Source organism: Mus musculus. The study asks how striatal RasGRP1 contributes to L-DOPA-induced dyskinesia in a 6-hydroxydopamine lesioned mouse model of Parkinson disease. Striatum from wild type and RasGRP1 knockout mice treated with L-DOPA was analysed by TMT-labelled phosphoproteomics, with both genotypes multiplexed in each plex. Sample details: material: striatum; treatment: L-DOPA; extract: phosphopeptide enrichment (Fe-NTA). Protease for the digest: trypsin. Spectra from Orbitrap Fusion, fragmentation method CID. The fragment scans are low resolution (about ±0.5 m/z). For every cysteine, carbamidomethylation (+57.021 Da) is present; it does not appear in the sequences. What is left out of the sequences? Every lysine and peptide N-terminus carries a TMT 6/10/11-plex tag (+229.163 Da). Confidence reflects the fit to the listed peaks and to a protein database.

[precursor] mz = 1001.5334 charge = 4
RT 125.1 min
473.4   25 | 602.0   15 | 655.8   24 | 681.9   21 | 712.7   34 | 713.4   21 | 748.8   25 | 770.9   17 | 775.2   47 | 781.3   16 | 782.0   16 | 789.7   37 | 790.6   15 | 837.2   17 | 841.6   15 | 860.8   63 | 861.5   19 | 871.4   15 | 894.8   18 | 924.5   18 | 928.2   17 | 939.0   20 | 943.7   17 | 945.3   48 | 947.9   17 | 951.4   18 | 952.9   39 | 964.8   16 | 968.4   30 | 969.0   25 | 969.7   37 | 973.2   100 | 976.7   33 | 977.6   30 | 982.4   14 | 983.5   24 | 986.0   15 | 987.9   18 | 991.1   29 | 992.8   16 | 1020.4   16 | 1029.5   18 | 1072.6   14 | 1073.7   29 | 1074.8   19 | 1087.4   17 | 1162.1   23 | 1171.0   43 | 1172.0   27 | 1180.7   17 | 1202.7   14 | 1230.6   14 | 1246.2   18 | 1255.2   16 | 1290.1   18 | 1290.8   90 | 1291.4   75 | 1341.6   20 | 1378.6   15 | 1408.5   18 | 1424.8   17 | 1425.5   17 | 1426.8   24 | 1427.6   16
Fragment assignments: 473.4 (y2) | 861.5 (y6) | 1073.7 (y8) | 1424.8 (y11) | 1290.8 (b10) | 1171.0 (b18^2+) | 860.8 (b21^3+) | 1291.4 (y21-H2O^2+) | 945.3 (b24-H3PO4^3+) | 1074.8 (y8 M+1)
Peptide: ADPVLLNNHSNLKPAPTVPAAPSS(ph)PDATSEPK
Certainty: likely, 70%
Lower-ranked matches: ADPVLLNNHSNLKPAPTVPAAPS(ph)SPDATSEPK [unlikely, 15%]
Positional isomers that this scan does not fully resolve.
Source protein: Cell cycle exit and neuronal differentiation protein 1 (Cend1, Q9JKC6)
Location: 67-98
Organism: Mus musculus